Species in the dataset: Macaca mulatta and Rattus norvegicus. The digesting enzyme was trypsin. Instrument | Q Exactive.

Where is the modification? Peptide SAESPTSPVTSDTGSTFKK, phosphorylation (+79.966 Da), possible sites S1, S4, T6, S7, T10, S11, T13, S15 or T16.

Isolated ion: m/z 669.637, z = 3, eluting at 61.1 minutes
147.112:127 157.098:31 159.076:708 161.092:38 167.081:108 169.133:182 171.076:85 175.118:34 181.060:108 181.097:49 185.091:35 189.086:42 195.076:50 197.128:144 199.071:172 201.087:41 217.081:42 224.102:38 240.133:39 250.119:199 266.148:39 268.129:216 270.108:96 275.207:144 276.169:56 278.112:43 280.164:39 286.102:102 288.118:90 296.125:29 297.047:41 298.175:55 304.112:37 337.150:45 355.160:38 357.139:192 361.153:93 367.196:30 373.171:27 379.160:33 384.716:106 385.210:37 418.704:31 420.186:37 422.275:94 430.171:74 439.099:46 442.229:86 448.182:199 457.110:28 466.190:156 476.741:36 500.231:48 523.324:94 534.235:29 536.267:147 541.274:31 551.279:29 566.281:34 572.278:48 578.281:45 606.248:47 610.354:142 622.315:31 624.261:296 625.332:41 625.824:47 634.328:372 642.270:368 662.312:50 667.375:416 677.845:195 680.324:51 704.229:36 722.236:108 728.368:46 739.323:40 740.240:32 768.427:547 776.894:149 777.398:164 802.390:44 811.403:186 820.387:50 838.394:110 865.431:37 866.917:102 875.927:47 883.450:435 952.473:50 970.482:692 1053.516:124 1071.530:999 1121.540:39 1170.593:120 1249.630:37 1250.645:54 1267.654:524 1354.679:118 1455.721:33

When tested against y14++ at 728.368, y15++ at 776.894 and y14 at 1455.721, the placement at S4 holds and the placement at T6 does not. There is a fit between b2 at 159.076 and b3 at 288.118 and S4, and none between b2 at 159.076 and b3 at 288.118 and S1. Fits S4, not S7: y13++ at 677.845, y15++ at 776.894 and y13 at 1354.679. S4 carries the modification: SAES[Phospho]PTSPVTSDTGSTFKK.

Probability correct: 0.99
Fragment assignments:
147.112  y1
157.098  int. SP-CO
159.076  b2
161.092  int. TS-CO
167.081  int. SP-H2O
169.133  int. PV-CO
171.076  int. TS-H2O
185.091  int. SP
189.086  int. TS
197.128  int. PV
199.071  int. DT-H2O
201.087  int. AE
217.081  int. DT
270.108  b3-H2O
275.207  y2
276.169  int. FK
280.164  int. PVT-H2O
286.102  int. TSD-H2O
288.118  b3
297.047  int. ES[Phospho]
298.175  int. PVT
304.112  int. TSD
357.139  b4-H3PO4
384.716  y7++
385.210  int. TSPV
422.275  y3
442.229  y8++
476.741  y9-H2O++
500.231  int. PVTSD
523.324  y4
536.267  y10++
610.354  y5
634.328  y12++
642.270  b7-H3PO4
667.375  y6
677.845  y13++
722.236  b7-H2O
728.368  y14++
739.323  b8-H3PO4
740.240  b7
768.427  y7
776.894  y15++
777.398  y15++ isotope
811.403  y16-H3PO4++
838.394  b9-H3PO4
865.431  y8-H2O
875.927  y17-H3PO4++
883.450  y8
952.473  y9-H2O
970.482  y9
1053.516  y10-H2O
1071.530  y10
1170.593  y11
1249.630  y12-H2O
1267.654  y12
1354.679  y13
1455.721  y14